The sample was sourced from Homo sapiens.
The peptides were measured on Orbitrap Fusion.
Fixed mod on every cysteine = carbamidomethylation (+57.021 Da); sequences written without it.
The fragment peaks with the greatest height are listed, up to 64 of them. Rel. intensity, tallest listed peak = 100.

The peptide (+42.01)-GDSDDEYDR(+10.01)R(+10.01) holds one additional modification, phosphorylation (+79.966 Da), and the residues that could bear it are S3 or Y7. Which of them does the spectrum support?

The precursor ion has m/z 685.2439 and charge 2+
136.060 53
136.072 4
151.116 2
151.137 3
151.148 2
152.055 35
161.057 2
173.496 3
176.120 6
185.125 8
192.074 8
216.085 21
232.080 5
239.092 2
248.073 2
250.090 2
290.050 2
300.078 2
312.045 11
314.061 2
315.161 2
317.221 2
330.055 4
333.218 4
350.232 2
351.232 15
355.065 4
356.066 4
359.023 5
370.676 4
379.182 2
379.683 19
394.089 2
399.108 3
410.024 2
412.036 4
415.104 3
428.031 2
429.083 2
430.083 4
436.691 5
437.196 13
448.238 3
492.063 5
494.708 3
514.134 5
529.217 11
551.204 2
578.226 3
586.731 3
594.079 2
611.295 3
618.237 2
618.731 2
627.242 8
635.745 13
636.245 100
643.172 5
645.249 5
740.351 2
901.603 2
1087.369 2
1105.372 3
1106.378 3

The evidence from y5(2+) at 379.683, y6(2+) at 437.196 and y7(2+) at 494.708 fits S3 and not Y7. The site is S3, that is, (+42.01)-GDS(+79.97)DDEYDR(+10.01)R(+10.01).

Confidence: secure, 99%
Marked peaks: y1 185.125 | y2 351.232 | y5(2+) 379.683 | y6(2+) 437.196 | y7(2+) 494.708 | y2-H2O 333.218 | y5-H2O 740.351 | y5-H2O(2+) 370.676 | y8-H3PO4(2+) 529.217 | y9-H3PO4(2+) 586.731 | b4-H3PO4 399.108 | b5-H3PO4 514.134 | b6-H3PO4 643.172 | b9-H3PO4 1087.369 | prec-H3PO4(2+) 636.245 | imm. Y 136.072